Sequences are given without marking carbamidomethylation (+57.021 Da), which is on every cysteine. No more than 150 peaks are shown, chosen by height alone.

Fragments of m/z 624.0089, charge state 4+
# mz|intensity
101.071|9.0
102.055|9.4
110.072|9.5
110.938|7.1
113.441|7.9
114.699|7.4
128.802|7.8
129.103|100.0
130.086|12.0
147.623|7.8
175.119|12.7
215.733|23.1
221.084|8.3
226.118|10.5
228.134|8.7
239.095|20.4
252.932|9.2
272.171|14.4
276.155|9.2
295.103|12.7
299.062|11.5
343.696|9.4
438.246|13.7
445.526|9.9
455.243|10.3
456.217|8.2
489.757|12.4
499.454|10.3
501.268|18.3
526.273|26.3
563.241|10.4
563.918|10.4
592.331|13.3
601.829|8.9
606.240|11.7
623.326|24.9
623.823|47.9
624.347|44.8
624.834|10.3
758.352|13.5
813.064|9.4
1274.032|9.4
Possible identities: none found
Observed mass: 2492.006 Da

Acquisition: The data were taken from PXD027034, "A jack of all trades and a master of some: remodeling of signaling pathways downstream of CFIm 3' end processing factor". The sample originates from Homo sapiens. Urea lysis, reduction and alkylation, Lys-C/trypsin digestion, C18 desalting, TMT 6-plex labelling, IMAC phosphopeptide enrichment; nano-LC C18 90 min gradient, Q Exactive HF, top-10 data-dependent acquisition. Conditions of this sample: material: cultured cells (cell line). These spectra were measured on Q Exactive HF.